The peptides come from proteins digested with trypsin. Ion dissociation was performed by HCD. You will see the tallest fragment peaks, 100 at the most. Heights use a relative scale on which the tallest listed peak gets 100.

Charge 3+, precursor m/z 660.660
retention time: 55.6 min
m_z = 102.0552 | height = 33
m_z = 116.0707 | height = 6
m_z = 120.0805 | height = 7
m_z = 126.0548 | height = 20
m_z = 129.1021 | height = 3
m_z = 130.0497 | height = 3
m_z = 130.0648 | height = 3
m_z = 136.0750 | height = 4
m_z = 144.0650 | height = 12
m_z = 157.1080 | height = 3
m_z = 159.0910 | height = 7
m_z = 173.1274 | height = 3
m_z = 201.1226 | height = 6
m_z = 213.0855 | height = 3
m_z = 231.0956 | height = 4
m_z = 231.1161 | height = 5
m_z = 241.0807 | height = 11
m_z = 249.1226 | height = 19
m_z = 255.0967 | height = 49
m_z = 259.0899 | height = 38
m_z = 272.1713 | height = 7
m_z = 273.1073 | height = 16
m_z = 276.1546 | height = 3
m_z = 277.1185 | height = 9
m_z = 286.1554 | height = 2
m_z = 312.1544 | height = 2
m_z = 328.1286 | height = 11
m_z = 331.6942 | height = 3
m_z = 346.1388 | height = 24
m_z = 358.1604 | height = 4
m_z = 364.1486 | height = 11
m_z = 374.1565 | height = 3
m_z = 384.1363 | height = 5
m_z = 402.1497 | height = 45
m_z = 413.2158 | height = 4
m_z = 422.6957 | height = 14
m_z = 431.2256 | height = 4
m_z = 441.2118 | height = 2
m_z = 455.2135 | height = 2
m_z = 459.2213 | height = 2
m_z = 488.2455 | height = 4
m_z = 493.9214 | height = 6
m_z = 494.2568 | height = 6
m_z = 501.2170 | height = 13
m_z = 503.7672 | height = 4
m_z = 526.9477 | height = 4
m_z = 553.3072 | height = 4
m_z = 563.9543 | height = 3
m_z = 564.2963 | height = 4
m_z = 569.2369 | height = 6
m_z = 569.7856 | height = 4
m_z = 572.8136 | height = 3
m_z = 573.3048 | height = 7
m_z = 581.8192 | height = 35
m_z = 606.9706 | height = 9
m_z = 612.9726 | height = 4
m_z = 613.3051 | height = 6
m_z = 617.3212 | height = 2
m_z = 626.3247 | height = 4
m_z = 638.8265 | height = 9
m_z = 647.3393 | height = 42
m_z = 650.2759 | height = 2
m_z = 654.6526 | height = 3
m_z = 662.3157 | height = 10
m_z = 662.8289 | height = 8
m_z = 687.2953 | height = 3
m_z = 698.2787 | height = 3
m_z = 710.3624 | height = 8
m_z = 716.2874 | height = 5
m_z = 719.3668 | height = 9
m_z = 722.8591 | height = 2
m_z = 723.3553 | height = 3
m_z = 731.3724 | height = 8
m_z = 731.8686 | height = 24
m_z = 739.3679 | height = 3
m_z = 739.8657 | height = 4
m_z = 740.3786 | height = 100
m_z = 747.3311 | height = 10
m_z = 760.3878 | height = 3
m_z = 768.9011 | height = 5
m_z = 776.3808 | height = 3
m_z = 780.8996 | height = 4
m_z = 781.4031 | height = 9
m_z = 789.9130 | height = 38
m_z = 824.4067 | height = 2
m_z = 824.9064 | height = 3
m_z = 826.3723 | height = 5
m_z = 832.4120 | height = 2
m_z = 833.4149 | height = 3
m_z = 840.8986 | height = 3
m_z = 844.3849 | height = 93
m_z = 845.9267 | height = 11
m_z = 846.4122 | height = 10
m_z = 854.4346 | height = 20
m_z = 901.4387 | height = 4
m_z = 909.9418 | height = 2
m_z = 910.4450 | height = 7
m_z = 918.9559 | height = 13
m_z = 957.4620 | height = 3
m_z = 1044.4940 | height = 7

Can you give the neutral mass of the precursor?
Using (m/z − 1.00728) × 3, the mass is 1978.958 Da.

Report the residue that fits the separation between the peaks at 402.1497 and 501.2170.
The residue matching the gap of 99.0673 is valine (V), residue mass 99.0684.

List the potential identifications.
[+42.0106]-TEEVWMGTWRPHRPR - very high

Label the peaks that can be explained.
imm. E = 102.0552 | a1 = 116.0707 | b1 = 144.0650 | y1-H2O = 157.1080 | imm. W = 159.0910 | int(EE-CO) = 231.0956 | int(EE-H2O) = 241.0807 | b2-H2O = 255.0967 | int(EE) = 259.0899 | y2 = 272.1713 | b2 = 273.1073 | int(VW) = 286.1554 | y5++ = 331.6942 | int(EEV) = 358.1604 | a3 = 374.1565 | b3-H2O = 384.1363 | b3 = 402.1497 | b4 = 501.2170 | y12+++ = 526.9477 | y8++ = 553.3072 | y9-H2O++ = 572.8136 | y9-NH3++ = 573.3048 | y9++ = 581.8192 | y14+++ = 612.9726 | y14+++ 13C = 613.3051 | y10-NH3++ = 638.8265 | y10++ = 647.3393 | precursor-H2O+++ = 654.6526 | b5 = 687.2953 | y11-H2O++ = 731.3724 | y11-NH3++ = 731.8686 | y11++ = 740.3786 | y12-NH3++ = 781.4031 | y12++ = 789.9130 | y13-NH3++ = 845.9267 | y13++ = 854.4346 | y14-H2O++ = 909.9418 | y14-NH3++ = 910.4450 | y14++ = 918.9559